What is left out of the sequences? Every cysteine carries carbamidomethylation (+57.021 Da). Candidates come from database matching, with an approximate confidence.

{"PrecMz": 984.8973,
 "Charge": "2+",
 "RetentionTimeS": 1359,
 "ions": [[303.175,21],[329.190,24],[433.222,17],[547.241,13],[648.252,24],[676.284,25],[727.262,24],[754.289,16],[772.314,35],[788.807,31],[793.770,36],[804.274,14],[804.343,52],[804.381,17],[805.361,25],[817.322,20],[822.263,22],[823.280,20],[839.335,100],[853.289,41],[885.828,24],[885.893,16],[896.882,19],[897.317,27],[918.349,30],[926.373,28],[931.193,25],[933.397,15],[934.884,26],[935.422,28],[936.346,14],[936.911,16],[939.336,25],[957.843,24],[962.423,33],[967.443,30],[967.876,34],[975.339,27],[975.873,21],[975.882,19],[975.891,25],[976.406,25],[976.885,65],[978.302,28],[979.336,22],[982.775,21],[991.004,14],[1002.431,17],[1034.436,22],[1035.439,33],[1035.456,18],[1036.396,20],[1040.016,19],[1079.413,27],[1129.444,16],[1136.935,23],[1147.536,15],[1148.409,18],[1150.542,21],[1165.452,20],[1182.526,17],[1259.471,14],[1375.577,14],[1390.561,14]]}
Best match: YQTGEY[Phospho]LTEQEDEQR (confidence 0.99)
PTMs: phosphorylation on Y6; Intensity explained: 26%; Backbone bonds with an ion: 10 of 14; Source protein: BCL-6 corepressor-like protein 1 (BCORL1, Q5H9F3); Position in protein: 1340-1354; Protein's organism: Homo sapiens; Neutral mass: 1967.780 Da; Stretches of unproven order: Y1-Q2, G4-E5, D12-E13, Q14-R15
Ions assigned:
  839.335 y13^2+
  804.343 y6
  788.807 y12^2+
  975.891 precursor-H2O^2+
  676.284 y5
  1034.436 y8
  822.263 b6
  303.175 y2
  1036.396 b8
  1165.452 b9
  1148.409 b9-NH3
  933.397 y7
  1147.536 y9
  1390.561 y10
  547.241 y4

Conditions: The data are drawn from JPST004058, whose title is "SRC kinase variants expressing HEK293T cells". The sample originates from Homo sapiens. The sample: strain: HEK293T; material: cell lysate; extract: TiO2 phosphopeptide enrichment. Proteolysis was carried out with trypsin.